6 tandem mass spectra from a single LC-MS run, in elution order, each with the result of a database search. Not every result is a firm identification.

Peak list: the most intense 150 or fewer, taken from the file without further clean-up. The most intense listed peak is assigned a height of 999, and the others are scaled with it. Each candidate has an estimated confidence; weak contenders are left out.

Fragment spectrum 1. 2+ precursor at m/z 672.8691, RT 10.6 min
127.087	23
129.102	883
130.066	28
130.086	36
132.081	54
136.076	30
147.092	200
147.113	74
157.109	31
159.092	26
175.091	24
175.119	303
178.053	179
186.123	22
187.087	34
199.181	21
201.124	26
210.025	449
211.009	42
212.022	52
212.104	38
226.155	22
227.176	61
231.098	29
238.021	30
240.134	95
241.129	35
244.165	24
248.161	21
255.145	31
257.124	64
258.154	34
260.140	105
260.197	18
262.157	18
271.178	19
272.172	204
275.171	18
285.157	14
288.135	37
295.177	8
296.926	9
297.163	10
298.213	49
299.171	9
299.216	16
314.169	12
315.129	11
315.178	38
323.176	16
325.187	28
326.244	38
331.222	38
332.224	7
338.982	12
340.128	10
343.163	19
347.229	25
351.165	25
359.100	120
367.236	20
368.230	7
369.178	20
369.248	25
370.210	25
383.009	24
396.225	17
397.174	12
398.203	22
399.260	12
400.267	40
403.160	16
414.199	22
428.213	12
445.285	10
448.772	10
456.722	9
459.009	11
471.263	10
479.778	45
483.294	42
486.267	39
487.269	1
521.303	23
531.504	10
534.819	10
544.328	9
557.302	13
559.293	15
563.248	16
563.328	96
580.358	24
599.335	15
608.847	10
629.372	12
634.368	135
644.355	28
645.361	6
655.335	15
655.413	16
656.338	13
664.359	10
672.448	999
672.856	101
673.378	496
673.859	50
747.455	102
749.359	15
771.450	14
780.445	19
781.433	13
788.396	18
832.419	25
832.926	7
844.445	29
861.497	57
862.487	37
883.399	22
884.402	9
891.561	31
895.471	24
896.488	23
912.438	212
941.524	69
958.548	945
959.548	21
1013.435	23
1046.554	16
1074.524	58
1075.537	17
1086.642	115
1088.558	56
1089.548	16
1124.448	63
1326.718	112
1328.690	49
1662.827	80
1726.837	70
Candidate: EEKPNLAYKPR 0.99
Explained peaks:
136.08: Imm-Y
157.11: y1-18
175.12: y1
231.10: a2
255.15: y2-17
272.17: y2
299.17: NLA internal
325.19: PNL internal
369.18: b3-18
396.23: PNLA internal
400.27: y3
471.26: y8-17^2+
479.78: y8^2+
563.33: y4
599.34: y10-18^2+
634.37: y5
664.36: prec-17^2+
747.46: y6
861.50: y7
941.52: y8-17
958.55: y8
959.55: y8 isotope
1086.64: y9

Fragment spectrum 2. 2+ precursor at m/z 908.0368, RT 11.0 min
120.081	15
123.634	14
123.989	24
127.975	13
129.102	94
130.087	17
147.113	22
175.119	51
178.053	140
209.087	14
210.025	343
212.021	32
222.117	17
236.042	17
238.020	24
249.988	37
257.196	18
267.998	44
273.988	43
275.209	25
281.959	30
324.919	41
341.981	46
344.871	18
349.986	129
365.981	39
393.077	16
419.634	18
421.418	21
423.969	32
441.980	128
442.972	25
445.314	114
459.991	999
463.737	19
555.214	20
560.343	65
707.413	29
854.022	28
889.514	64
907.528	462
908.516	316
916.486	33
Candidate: none found

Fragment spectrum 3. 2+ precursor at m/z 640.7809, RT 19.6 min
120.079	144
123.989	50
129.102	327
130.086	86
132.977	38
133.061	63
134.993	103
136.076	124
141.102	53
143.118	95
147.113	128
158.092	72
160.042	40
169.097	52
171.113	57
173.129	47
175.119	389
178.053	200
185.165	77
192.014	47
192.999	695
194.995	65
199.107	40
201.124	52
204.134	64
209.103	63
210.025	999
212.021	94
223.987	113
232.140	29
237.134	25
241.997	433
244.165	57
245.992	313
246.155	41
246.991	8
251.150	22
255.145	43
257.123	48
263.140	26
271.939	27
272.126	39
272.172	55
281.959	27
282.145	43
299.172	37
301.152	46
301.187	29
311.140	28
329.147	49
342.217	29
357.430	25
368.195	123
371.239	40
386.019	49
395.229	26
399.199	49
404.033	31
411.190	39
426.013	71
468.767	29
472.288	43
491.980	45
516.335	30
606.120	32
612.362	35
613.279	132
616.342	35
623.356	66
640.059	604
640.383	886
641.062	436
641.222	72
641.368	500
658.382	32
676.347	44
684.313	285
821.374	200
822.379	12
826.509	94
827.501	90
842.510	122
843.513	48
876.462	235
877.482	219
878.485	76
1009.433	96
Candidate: GDVGMHAGSYMR 0.80
Explained peaks:
136.08: Imm-Y
158.09: y1-17
175.12: y1
272.13: b3
301.15: a4
311.14: b4-18
329.15: b4
411.19: y7^2+
613.28: y5
684.31: y6
821.37: y7
822.38: y7 isotope
1009.43: y9

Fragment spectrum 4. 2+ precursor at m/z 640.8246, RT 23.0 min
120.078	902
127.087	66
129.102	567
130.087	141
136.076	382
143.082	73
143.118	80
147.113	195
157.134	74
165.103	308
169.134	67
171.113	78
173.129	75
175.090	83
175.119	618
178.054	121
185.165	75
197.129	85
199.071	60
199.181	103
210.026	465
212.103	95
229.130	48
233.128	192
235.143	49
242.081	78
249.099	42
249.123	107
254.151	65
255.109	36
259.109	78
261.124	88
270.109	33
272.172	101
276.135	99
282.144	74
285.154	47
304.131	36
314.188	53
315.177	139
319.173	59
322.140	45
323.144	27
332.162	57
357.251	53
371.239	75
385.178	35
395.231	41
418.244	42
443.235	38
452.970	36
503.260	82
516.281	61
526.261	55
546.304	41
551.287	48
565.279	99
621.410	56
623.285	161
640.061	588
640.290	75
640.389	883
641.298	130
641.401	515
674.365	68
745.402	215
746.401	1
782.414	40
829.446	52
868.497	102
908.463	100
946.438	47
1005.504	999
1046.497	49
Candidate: FQPYAQQVSGR 0.98
Explained peaks:
120.08: Imm-F
136.08: Imm-Y
175.12: y1
233.13: PY-28 internal
259.11: b2-17
261.12: PY internal
276.14: b2
319.17: y3
332.16: PYA internal
418.24: y4
503.26: y9^2+
546.30: y5
674.37: y6
745.40: y7
746.40: y7 isotope
908.46: y8
1005.50: y9

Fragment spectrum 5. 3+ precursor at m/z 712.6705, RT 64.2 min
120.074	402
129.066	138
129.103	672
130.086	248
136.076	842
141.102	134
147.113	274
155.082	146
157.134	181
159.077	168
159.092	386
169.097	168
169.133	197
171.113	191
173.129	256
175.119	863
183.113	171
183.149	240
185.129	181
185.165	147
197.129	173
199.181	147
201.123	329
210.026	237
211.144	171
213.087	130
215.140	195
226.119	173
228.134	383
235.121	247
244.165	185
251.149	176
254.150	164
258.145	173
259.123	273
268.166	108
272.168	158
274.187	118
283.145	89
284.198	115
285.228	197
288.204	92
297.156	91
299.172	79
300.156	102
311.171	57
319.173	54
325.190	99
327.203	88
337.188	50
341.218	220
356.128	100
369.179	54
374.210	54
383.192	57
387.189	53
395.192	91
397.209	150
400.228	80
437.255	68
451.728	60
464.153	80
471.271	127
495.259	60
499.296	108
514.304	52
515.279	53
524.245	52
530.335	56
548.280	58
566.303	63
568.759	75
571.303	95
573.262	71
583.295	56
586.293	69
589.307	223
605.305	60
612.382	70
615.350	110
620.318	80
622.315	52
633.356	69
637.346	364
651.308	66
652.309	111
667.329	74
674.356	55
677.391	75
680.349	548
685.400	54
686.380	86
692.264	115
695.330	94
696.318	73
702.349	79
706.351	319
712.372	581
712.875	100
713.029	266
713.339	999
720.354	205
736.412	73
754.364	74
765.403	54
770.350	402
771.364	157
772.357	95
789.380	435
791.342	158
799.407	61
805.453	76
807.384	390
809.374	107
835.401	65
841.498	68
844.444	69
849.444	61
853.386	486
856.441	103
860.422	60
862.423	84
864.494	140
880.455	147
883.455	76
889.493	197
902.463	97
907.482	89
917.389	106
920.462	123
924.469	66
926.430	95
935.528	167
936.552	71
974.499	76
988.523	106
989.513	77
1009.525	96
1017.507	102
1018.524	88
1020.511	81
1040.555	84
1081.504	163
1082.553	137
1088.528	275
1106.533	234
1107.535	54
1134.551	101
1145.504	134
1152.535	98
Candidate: HPSGPLMSIADLM[Oxidation]GM[Oxidation]EYVR 0.99
Explained peaks:
136.08: Imm-Y
175.12: y1
235.12: b2
268.17: GPL internal
274.19: y2
300.16: IAD internal
387.19: SIAD internal
395.19: b8-18^2+
437.26: y3
451.73: b9-18^2+
548.28: y4-18
566.30: y4
571.30: b6-18
573.26: y9^2+
583.30: PSGPLM internal
589.31: b6
695.33: y5-18
702.35: b7-18
706.35: y6-64
720.35: b7
770.35: y6
789.38: b8-18
807.38: b8
853.39: y7-64
902.46: b9-18
917.39: y7
920.46: b9
1081.50: y9-64
1088.53: b11-18
1106.53: b11
1107.54: b11 isotope
1145.50: y9
1152.54: y10-64

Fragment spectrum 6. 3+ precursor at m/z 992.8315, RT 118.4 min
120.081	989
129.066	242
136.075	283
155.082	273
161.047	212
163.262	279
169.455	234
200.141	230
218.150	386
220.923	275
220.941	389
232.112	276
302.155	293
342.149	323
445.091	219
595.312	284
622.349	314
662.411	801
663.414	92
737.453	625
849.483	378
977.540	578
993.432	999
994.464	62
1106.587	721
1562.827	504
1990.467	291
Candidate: no reliable match

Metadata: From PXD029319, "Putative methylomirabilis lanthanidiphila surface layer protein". This one is from Candidatus Methylomirabilis lanthanidiphila. The study asks what gives Methylomirabilis lanthanidiphila its polygonal cell shape and identifies its surface layer (S-layer) protein. S-layer patches were enriched from an anaerobic methane-oxidizing bioreactor enrichment culture by SDS boiling and ultracentrifugation, then digested in solution and analysed by shotgun proteomics, including a check for glycosylation. Experimental condition: material: enriched S-layer patches from bioreactor enrichment culture; medium: nitrite mineral medium with methane; extract: S-layer enrichment (SDS boiling, ultracentrifugation). Digested with trypsin. Recorded on Q Exactive.